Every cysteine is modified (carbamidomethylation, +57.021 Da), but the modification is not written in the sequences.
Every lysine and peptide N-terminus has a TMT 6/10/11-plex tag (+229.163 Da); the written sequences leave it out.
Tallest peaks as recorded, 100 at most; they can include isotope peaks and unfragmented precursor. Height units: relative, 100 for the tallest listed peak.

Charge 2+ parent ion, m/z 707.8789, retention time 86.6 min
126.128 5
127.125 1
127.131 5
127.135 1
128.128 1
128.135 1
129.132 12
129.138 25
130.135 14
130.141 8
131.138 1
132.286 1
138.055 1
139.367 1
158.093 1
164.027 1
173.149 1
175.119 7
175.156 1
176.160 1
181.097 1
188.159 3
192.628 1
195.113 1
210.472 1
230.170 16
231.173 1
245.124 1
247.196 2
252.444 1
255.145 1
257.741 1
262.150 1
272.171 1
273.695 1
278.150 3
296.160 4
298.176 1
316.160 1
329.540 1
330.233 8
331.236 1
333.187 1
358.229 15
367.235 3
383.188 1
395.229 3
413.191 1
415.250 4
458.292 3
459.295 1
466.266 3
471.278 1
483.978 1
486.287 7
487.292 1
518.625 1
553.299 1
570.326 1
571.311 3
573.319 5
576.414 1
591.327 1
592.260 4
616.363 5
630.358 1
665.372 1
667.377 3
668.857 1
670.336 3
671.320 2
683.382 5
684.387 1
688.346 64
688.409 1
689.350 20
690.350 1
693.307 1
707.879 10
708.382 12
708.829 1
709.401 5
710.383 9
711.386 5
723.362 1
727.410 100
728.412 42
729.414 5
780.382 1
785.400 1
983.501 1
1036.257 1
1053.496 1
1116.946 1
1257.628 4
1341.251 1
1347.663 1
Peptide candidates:
- QGASDPPTVASR 99%
Modifications: only the fixed ones; Formula: C56[13C]4H100N17[15N]O21; Monoisotopic mass: 1413.7415 Da; Share of listed intensity explained: 87%; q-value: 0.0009; Taxon: Homo sapiens
Ions assigned: {"727.41": "y7", "688.35": "b5", "728.41": "y7 isotope", "129.14": "reporter", "689.35": "b5 isotope", "230.17": "intact tag", "358.23": "b1", "130.14": "reporter", "129.13": "reporter", "708.38": "parent^2 isotope", "707.88": "parent^2", "710.38": "y7-NH3", "130.14": "reporter", "330.23": "a1", "175.12": "y1", "486.29": "b3", "729.41": "y7 2nd isotope", "573.32": "b4", "711.39": "y7-NH3 isotope", "126.13": "reporter", "127.13": "reporter", "415.25": "b2", "296.16": "int PPT", "395.23": "int PPTV", "458.29": "a3", "466.27": "int PPTVA", "278.15": "int PPT-H2O", "670.34": "b5-H2O", "671.32": "b5-NH3", "316.16": "y3-NH3", "128.13": "reporter", "245.12": "y2-NH3", "983.50": "b8", "553.30": "int PPTVAS", "690.35": "b5 2nd isotope", "487.29": "b3 isotope", "333.19": "y3", "262.15": "y2", "785.40": "b6", "331.24": "a1 isotope", "231.17": "intact tag isotope", "195.11": "int PP", "630.36": "y6", "459.30": "a3 isotope", "127.13": "reporter", "131.14": "reporter", "127.14": "reporter", "128.14": "reporter", "298.18": "int PTV", "158.09": "y1-NH3"}

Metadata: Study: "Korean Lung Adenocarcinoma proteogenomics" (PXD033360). The sample was obtained from Homo sapiens. Recorded for this sample: material: lung tissue; clinical group: never-smoker lung adenocarcinoma without EGFR or ALK alteration; extract: tryptic peptides, high-pH reversed-phase fraction, global proteome; fraction: 14. Proteins were digested with trypsin. MS/MS on Q Exactive, fragmentation by HCD.